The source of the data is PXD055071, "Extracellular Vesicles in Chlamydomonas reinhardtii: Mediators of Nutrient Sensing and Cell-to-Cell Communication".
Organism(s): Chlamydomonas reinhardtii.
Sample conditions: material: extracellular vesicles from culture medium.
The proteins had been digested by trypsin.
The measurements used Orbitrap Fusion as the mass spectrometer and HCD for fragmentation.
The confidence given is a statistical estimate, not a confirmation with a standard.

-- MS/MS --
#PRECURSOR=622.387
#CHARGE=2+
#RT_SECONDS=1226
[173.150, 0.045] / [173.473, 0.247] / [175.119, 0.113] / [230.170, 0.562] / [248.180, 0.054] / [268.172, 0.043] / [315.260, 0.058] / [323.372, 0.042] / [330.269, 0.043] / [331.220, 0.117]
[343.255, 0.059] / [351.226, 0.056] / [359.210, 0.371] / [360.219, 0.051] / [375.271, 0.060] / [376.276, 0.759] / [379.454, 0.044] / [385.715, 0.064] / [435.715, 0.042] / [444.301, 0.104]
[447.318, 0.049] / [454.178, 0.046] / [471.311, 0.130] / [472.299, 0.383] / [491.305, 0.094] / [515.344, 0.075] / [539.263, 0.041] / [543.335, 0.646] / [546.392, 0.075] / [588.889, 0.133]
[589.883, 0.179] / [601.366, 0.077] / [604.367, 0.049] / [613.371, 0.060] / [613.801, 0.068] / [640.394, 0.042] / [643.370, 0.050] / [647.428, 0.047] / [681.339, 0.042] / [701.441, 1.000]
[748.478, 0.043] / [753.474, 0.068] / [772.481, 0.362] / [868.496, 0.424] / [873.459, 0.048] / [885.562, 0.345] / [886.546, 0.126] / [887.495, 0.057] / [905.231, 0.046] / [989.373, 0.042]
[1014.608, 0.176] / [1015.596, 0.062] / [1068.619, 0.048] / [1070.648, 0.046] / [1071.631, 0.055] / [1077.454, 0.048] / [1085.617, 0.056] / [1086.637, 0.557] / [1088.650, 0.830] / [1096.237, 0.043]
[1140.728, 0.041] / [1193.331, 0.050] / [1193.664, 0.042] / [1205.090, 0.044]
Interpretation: [+229.1629]-ELAPLDK[+229.1629] (prob. 0.99)
Elemental formula: C51[13C]8H100N10[15N]2O16 | Theoretical neutral mass: 1242.7589 Da | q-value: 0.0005 | Residues the ladder does not order: none
Marked peaks: y1 376.28; y2 491.31; y4 701.44; y4²⁺ 351.23; y5 772.48; y6 885.56; b1 359.21; b2 472.30; b3 543.34; b4 640.39; b5 753.47; b6 868.50; a1 331.22; a2 444.30; a3 515.34; intact tag 230.17